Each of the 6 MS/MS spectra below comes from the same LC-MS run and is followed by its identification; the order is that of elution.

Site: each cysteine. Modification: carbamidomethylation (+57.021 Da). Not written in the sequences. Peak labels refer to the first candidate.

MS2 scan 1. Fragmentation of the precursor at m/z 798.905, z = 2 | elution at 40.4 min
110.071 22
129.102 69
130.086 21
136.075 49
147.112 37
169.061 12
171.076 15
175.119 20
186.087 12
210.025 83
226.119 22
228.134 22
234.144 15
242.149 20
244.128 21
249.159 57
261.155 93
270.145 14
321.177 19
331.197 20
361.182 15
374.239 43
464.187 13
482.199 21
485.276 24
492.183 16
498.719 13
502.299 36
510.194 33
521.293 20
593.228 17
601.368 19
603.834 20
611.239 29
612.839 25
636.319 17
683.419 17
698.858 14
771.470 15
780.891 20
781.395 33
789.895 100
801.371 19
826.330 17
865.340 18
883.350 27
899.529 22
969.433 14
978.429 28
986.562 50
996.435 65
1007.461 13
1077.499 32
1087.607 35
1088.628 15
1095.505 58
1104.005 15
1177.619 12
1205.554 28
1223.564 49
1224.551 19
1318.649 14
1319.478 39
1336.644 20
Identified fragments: 147.11 y1, 261.16 y2, 374.24 y3, 502.30 y4, 601.37 y5, 771.47 y7, 899.53 y9, 986.56 y10, 1087.61 y11, 612.84 y12++, 698.86 y14++, 510.19 b5, 611.24 b6, 826.33 b9, 883.35 b10, 996.44 b11, 498.72 b11++, 1095.51 b12, 1223.56 b13, 1336.64 b14, 129.10 y1-H2O, 130.09 y1-NH3, 244.13 y2-NH3, 485.28 y4-NH3, 603.83 y12-H2O++, 492.18 b5-H2O, 593.23 b6-H2O, 865.34 b10-H2O, 978.43 b11-H2O, 1077.50 b12-H2O, 1205.55 b13-H2O, 482.20 a5, 789.90 p-H2O++, 186.09 internal-GAG, 228.13 internal-VQ, 242.15 internal-QI, 110.07 immonium H
First choice: EAGN[Deamidated]HTSGAGLVQINK (confident, 99%)
Chemical formula: C66H109N21O25
Bond coverage: 12 of 15
Taxon: Homo sapiens
Stretches of unproven order: E1-A2, G3-N4, G8-A9

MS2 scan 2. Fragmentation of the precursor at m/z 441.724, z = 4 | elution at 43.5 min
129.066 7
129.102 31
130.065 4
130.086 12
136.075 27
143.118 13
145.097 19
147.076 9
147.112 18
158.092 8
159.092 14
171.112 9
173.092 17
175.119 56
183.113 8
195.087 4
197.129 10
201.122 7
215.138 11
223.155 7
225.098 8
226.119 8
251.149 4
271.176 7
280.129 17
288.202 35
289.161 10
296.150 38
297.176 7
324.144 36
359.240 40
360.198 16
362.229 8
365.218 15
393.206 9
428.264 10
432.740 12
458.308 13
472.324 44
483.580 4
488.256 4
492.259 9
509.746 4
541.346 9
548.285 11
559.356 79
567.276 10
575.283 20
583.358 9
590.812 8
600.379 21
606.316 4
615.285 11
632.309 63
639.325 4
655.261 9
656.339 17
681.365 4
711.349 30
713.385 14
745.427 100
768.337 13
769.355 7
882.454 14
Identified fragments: 175.12 y1, 289.16 y2, 360.20 y3, 488.26 y4, 575.28 y5, 632.31 y6, 882.45 y8, 590.81 y11++, 483.58 y13+++, 768.34 b7, 509.75 b9++, 158.09 y1-NH3, 615.29 y6-NH3
First choice: LNSHMNALHLGSQANR picked at isotope +1 (fairly confident, 90%)
Chemical formula: C72H119N27O23S
Bond coverage: 11 of 15
Taxon: Homo sapiens
Stretches of unproven order: L1-S3, H4-M5, N6-A7

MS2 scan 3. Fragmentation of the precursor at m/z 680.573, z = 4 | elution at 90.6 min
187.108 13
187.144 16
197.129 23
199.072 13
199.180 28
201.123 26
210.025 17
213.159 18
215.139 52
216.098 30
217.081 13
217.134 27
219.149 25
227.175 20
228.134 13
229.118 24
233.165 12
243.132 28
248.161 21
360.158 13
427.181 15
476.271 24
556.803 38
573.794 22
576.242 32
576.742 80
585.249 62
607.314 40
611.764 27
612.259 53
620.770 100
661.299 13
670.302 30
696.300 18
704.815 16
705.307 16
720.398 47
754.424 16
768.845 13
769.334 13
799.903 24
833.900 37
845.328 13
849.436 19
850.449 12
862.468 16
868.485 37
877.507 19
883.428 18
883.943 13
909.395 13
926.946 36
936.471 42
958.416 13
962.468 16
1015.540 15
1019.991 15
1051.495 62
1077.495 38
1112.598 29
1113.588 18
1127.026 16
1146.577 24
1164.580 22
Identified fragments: 248.16 y2, 476.27 y4, 607.31 y5, 720.40 y6, 849.44 y7, 936.47 y8, 1051.50 y9, 1164.58 y10, 585.25 b10++, 620.77 b11++, 670.30 b12++, 1146.58 y10-H2O, 573.79 y10-H2O++, 909.40 b8-NH3, 576.24 b10-H2O++, 576.74 b10-NH3++, 611.76 b11-H2O++, 612.26 b11-NH3++, 661.30 b12-H2O++, 704.82 b13-H2O++, 705.31 b13-NH3++, 768.85 b14-H2O++, 769.33 b14-NH3++, 187.11 internal-SV, 187.14 internal-IT-CO, 197.13 internal-IT-H2O, 199.07 internal-SE-H2O, 201.12 internal-LD-CO, 215.14 internal-IT, 216.10 internal-SQ, 217.08 internal-SE, 228.13 internal-VQ, 229.12 internal-LD, 243.13 internal-EL, 360.16 internal-LMD
First choice: QYSHHSSVQDAVSQLDSELMDITK picked at isotope +1 (fairly confident, 90%)
Chemical formula: C114H180N32O43S
Bond coverage: 11 of 23
Taxon: Homo sapiens
Stretches of unproven order: Q1-D10, S13-Q14, D21-I22, T23-K24

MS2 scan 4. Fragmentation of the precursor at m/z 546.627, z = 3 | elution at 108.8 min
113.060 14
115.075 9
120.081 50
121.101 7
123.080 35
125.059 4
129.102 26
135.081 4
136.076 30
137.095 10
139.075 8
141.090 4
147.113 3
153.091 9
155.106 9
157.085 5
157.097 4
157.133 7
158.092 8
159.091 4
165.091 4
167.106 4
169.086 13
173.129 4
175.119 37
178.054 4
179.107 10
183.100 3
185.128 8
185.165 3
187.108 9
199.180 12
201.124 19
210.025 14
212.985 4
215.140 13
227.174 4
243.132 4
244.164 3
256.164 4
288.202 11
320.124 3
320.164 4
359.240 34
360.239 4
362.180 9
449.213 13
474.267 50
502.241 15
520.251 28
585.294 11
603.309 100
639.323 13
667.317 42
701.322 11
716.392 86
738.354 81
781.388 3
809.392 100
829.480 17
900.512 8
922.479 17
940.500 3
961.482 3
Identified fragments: 175.12 y1, 288.20 y2, 359.24 y3, 474.27 y4, 603.31 y5, 716.39 y6, 829.48 y7, 900.51 y8, 362.18 b3, 449.21 b4, 520.25 b5, 667.32 b6, 738.35 b7, 809.39 b8, 922.48 b9, 158.09 y1-NH3, 585.29 y5-H2O, 502.24 b5-H2O, 639.32 a6, 157.13 internal-AL-CO, 185.13 internal-AL, 199.18 internal-LL-CO, 215.14 internal-LE-CO, 227.17 internal-LL, 243.13 internal-LE, 256.16 internal-AAL, 120.08 immonium F
First choice: [Gln->pyro-Glu]-QLHSAFAALLEDALR (confident, 99%)
Chemical formula: C74H116N20O22
Bond coverage: 12 of 14
Taxon: Homo sapiens
Stretches of unproven order: Q1-H3

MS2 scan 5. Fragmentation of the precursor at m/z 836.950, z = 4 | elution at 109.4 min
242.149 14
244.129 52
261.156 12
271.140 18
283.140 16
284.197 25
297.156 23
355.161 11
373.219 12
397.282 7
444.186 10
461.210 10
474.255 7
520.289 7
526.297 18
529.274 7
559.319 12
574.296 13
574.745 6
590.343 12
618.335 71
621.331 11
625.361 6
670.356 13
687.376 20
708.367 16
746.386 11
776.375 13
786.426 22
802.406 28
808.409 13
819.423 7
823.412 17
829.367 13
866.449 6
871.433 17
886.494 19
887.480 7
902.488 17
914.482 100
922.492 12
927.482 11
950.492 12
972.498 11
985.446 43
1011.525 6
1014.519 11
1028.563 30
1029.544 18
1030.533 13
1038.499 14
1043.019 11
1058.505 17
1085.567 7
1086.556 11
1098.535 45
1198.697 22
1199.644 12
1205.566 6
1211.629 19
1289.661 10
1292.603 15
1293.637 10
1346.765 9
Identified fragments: 261.16 y2, 559.32 y5, 687.38 y6, 802.41 y7, 1028.56 y9, 618.34 b5, 786.43 b7, 914.48 b8, 1011.53 b9, 244.13 y2-NH3, 670.36 y6-NH3, 746.39 y13-NH3++, 590.34 a5, 886.49 a8, 283.14 internal-QPG, 284.20 internal-GIL, 297.16 internal-PAQ, 397.28 internal-GILL
First choice: RFQSVPAQPGQTSPLLQYFGILLDQGQLNK picked at isotope +1 (fairly confident, 85%)
Chemical formula: C152H239N41O44
Bond coverage: 9 of 29
Taxon: Homo sapiens
Stretches of unproven order: R1-V5, P6-A7, G10-I21, G26-L28, N29-K30

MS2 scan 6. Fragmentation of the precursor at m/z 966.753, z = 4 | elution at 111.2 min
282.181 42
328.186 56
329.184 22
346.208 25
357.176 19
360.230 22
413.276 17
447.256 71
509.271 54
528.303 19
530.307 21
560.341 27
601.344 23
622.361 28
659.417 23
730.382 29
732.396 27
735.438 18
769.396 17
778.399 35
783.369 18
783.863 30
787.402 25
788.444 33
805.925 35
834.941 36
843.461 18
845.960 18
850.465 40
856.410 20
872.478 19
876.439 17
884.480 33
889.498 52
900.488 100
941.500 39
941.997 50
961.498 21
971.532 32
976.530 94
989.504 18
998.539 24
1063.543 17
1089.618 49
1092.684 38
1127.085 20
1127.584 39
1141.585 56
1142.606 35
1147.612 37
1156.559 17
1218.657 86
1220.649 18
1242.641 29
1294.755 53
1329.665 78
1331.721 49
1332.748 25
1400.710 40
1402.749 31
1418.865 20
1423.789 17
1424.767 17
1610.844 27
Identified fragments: 346.21 y3, 509.27 y4, 622.36 y5, 735.44 y6, 850.47 y7, 1141.59 y9, 1242.64 y10, 1329.67 y11, 1400.71 y12, 1610.84 y14, 805.93 y14++, 282.18 b3, 787.40 b8, 900.49 b9, 1142.61 b11, 1424.77 b14, 778.40 b15++, 834.94 b16++, 884.48 b17++, 941.50 b18++, 1127.09 b21++, 329.18 y3-NH3, 961.50 y8-NH3, 769.40 b8-H2O, 357.18 internal-NLE, 942.00 b18++ isotope, 1127.58 b21++ isotope
First choice: IPADTFAALKNPNAMLVNLEEPLASTYQDILYQAK picked at isotope +1 (fairly confident, 85%) or IPADTFAALKNPNAMLVN[Deamidated]LEEPLASTYQDILYQAK (doubtful, 5%)
The 1 Da shift has two readings: isotope or deamidation.
Chemical formula: C175H276N42O54S
Bond coverage: 19 of 34
Taxon: Homo sapiens
Stretches of unproven order: I1-A3, D4-A8, K10-N11, P12-A14, L19-E21, P22-L23, Y27-Q28, Q33-K35

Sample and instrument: The sample comes from Homo sapiens. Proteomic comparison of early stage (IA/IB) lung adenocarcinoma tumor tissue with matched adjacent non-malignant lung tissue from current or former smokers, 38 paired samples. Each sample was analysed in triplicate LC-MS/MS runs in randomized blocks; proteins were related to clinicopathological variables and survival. The sample: material: lung tissue; clinical group: lung adenocarcinoma tumor; method: nanoLC-MS/MS, Q Exactive Plus, data-dependent, label-free. The proteins were cleaved with trypsin. Peptide fragmentation: HCD.